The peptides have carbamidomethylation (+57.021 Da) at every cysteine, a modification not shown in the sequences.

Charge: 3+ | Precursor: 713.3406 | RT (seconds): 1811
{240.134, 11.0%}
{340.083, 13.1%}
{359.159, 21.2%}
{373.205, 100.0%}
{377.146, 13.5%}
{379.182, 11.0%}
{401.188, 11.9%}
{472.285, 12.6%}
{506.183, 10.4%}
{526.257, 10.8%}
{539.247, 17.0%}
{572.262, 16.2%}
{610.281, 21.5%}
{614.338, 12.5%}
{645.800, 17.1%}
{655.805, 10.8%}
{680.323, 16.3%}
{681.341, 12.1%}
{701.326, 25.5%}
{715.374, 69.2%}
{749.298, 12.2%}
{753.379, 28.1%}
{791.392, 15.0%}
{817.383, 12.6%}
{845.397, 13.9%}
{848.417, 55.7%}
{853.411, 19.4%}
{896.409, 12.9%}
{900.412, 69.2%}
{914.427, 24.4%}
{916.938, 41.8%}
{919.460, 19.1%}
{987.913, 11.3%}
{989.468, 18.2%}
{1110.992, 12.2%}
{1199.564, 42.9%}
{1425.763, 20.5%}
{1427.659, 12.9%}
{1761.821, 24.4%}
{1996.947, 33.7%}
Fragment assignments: 373.205 y3, 377.146 GGFD internal, 472.285 y4, 539.247 b11²⁺, 610.281 b13²⁺, 645.800 b14²⁺, 749.298 b8, 791.392 y7, 817.383 y16²⁺, 848.417 y8, 916.938 y19²⁺, 919.460 y9, 989.468 y20-H2O²⁺, 1761.821 y18
Sequences that fit:
  AAYAGAEDKAEAAAGGFDVPEK (probable)
Calculated monoisotopic mass: 2136.9964 Da | Cleavages seen: 10 of 21 | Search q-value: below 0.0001 | Protein: Ribonucleoside-diphosphate reductase (CCNA_03607, A0A0H3CC10) | Position in protein: 596-617 | Protein's organism: Caulobacter vibrioides | Neutral mass: 2137.000 Da | Order not shown by the fragments: A1-Y3, G5-A6, E7-D8, K9-E11, G16-D18, P20-K22

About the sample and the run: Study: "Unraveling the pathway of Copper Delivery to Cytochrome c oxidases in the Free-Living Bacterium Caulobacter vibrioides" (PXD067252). Species sampled: Caulobacter vibrioides NA1000. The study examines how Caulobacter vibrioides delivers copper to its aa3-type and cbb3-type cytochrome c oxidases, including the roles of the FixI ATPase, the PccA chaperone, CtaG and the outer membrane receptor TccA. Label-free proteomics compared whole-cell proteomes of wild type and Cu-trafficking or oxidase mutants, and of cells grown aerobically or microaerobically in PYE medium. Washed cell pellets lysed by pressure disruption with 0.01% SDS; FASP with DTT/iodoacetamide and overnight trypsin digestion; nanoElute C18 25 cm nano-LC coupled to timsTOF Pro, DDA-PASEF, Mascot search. The sample: strain: NA1000; material: whole cells. Proteins were proteolysed with trypsin. The instrument in this experiment was timsTOF Pro.